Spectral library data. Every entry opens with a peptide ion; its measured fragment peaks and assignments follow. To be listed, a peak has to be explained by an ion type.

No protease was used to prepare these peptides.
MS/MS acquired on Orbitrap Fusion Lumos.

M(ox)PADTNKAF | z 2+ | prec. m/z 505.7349
120.081/18 "Imm-F"
166.086/44 "y1"
181.097/23 "b2-CH4SO"
217.100/14 "a2"
237.123/27 "y2"
245.095/23 "b2"
252.134/10 "b3-CH4SO"
316.131/16 "b3"
365.217/11 "y3"
367.160/8 "b4-CH4SO"
415.229/7 "int. TNKA"
431.158/8 "b4"
468.207/8 "b5-CH4SO"
479.260/10 "y4"
532.205/8 "b5"
580.308/13 "y5"
582.251/16 "b6-CH4SO"
627.309/12 "int. PADTNK"
628.239/8 "b6-H2O"
646.249/15 "b6"
695.335/28 "y6"
710.346/25 "b7-CH4SO"
757.324/47 "b7-NH3"
766.372/38 "y7"
774.343/13 "b7"
781.384/78 "b8-CH4SO"
817.381/12 "a8"
827.372/41 "b8-H2O"
845.381/33 "b8"
863.424/100 "y8"
1010.458/48 "precursor"
Posterior probability: 0.99

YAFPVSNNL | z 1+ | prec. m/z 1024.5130
120.081/80 "Imm-F"
136.075/65 "Imm-Y"
207.112/39 "a2"
235.107/94 "b2"
246.144/42 "y2"
266.148/37 "int. PVS-H2O"
284.159/70 "int. PVS"
316.124/32 "int. SNN"
316.164/14 "int. AFP"
344.196/41 "int. FPV"
360.189/24 "y3"
382.175/33 "b3"
398.201/50 "int. PVSN"
415.230/14 "int. AFPV"
429.208/12 "y4-H2O"
430.191/18 "y4-NH3"
431.227/32 "int. FPVS"
447.219/23 "y4"
451.231/17 "a4"
479.228/27 "b4"
512.243/43 "int. PVSNN"
625.329/21 "y6-H2O"
626.312/64 "y6-NH3"
643.338/100 "y6"
773.380/12 "y7-NH3"
790.408/23 "y7"
Posterior probability: 0.99

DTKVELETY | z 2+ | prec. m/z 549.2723
102.055/9 "Imm-E"
136.076/47 "Imm-Y"
182.081/100 "y1"
189.086/9 "a2"
217.081/6 "b2"
230.150/5 "int. TK"
243.134/6 "int. EL"
265.118/13 "y2-H2O"
283.128/69 "y2"
394.160/5 "y3-H2O"
426.234/10 "b4-H2O"
444.245/16 "b4"
470.297/6 "int. KVEL"
471.243/6 "int. VELE"
507.244/7 "y4-H2O"
555.274/8 "b5-H2O"
573.287/32 "b5"
658.373/8 "a6"
668.356/10 "b6-H2O"
686.370/34 "b6"
735.354/5 "y6-H2O"
787.418/8 "a7"
797.405/18 "b7-H2O"
815.413/43 "b7"
863.446/7 "y7-H2O"
881.457/9 "y7"
898.448/18 "b8-H2O"
916.460/25 "b8"
Posterior probability: 0.99